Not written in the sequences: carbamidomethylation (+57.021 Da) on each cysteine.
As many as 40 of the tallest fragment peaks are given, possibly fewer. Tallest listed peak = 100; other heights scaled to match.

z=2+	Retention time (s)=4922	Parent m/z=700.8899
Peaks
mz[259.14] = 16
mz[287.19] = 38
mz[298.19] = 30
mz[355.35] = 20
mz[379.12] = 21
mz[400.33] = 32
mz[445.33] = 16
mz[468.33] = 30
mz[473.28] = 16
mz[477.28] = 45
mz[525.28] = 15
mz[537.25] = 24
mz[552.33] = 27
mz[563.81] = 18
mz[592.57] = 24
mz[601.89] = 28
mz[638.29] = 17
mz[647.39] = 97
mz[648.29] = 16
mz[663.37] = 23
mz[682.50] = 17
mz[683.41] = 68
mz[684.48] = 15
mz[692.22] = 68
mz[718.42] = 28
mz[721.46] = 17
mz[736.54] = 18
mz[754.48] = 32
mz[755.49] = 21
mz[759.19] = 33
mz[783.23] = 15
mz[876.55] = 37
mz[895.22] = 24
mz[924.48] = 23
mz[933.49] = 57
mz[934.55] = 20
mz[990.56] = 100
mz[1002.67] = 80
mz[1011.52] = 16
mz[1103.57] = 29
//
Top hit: VVVLGGGTAGLCAAR (confidence 99%)
Modified residues: only the fixed ones
Elemental formula: C59H105N19O18S
Intensity explained: 62%
Protein: Alanine dehydrogenase (H641_02918, U1F0M3)
Protein's organism: Cutibacterium granulosum
Stretches of unproven order: G7-T8, G10-L11, C12-R15
Fragment assignments: 298.19 (b3) | 468.33 (b5) | 477.28 (y4) | 525.28 (b6) | 552.33 (y12^2) | 601.89 (y13^2) | 647.39 (y6) | 648.29 (y6 13C) | 683.41 (b8) | 684.48 (b8 13C) | 692.22 (prec-H2O^2) | 718.42 (y7) | 736.54 (b9-H2O) | 754.48 (b9) | 876.55 (y9) | 924.48 (b11) | 933.49 (y10) | 934.55 (y10 13C) | 990.56 (y11) | 1103.57 (y12)

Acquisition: The sample was prepared from Cutibacterium granulosum DSM 20700. Digestion of the proteins employed trypsin. Data were collected with CID fragmentation on Orbitrap Fusion Lumos. Expect fragment mass errors of up to 0.5 m/z.